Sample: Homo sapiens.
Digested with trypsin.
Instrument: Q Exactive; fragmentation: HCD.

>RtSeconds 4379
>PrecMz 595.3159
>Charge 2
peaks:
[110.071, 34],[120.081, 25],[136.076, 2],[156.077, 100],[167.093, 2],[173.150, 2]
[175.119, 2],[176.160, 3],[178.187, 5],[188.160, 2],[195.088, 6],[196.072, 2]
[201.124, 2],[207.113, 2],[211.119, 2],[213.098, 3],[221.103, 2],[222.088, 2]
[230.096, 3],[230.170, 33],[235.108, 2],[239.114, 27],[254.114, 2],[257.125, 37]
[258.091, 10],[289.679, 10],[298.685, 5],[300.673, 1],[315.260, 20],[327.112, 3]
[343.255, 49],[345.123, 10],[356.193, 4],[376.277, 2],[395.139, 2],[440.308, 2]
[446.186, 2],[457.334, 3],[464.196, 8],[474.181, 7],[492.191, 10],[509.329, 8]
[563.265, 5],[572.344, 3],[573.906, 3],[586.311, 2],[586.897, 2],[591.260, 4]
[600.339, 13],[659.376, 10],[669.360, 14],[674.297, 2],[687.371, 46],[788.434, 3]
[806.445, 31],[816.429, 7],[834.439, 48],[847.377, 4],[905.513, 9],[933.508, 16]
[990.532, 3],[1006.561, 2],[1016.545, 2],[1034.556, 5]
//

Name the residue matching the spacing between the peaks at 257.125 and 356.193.
Here the gap is 99.068, a match for valine (V) with its residue mass of 99.068.

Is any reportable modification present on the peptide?
Yes, the peptide has a TMT 6/10/11-plex tag on the N-terminus and carbamidomethylation on C3.

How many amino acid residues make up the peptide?
It contains 8 residues.

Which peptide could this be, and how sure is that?
[TMT6plex]-LPC[Carbamidomethyl]SFVTH [0.99]

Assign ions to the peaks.
156.077 [y1] | 343.255 [b1] | 834.439 [b5] | 687.371 [b4] | 257.125 [y2] | 110.071 [immonium H] | 230.170 [intact tag] | 806.445 [a5] | 239.114 [y2-H2O] | 120.081 [immonium F] | 315.260 [a1] | 933.508 [b6] | 669.360 [b4-H2O] | 600.339 [b3] | 345.123 [int PC[Carbamidomethyl]S] | 659.376 [a4] | 492.191 [int PC[Carbamidomethyl]SF] | 258.091 [int PC[Carbamidomethyl]] | 905.513 [a6] | 816.429 [b5-H2O] | 1034.556 [b7] | 591.260 [int PC[Carbamidomethyl]SFV] | 847.377 [y7] | 356.193 [y3] | 572.344 [a3] | 230.096 [int PC[Carbamidomethyl]-CO] | 327.112 [int PC[Carbamidomethyl]S-H2O] | 1016.545 [b7-H2O] | 201.124 [int VT] | 1006.561 [a7] | 207.113 [int SF-CO] | 440.308 [b2] | 586.311 [precursor-H2O++] | 395.139 [int C[Carbamidomethyl]SF] | 235.108 [int SF]

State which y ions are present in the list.
y1, y2, y3 and y7.

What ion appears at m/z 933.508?
Peak at m/z 933.508, assigned b6: the first 6 residues (LPCSFV), charge 1+.

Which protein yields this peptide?
Band 4.1-like protein 1 (EPB41L1, Q9H4G0), residues 205 to 212 (shared; other genes: 1).

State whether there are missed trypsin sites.
It has none.